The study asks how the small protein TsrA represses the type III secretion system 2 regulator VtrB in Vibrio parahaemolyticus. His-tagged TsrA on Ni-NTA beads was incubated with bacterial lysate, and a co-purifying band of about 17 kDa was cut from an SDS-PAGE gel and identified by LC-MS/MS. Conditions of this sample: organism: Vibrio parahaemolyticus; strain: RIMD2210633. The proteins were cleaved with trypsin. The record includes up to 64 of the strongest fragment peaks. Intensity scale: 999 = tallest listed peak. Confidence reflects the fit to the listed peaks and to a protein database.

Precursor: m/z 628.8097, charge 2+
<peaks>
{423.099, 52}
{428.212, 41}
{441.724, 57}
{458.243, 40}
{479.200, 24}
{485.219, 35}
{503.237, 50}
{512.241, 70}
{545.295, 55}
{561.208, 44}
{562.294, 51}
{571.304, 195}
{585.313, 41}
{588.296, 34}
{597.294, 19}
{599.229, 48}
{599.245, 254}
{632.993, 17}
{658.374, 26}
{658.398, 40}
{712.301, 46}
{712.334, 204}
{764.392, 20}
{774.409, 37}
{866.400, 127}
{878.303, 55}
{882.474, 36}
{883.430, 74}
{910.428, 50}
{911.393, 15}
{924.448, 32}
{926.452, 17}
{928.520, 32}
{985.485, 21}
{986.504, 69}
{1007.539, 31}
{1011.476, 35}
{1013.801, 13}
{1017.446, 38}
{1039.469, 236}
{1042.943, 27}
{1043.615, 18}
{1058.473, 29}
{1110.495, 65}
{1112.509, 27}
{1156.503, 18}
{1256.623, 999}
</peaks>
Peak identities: 545.30 = y5; 658.37 = y6 +I; 985.49 = y9 +PDD; 571.30 = y10^2 +R; 599.25 = b5; 712.33 = b6 +I; 910.43 = b8 +PT; 1039.47 = b9 +E; 1110.50 = b10 +A; 562.29 = y10-H2O^2; 1011.48 = a9
Interpretation: DRPDDIPTEAK (confidence 99%)
PTMs: none; Theoretical neutral mass: 1255.6044 Da; Error: +0.3 ppm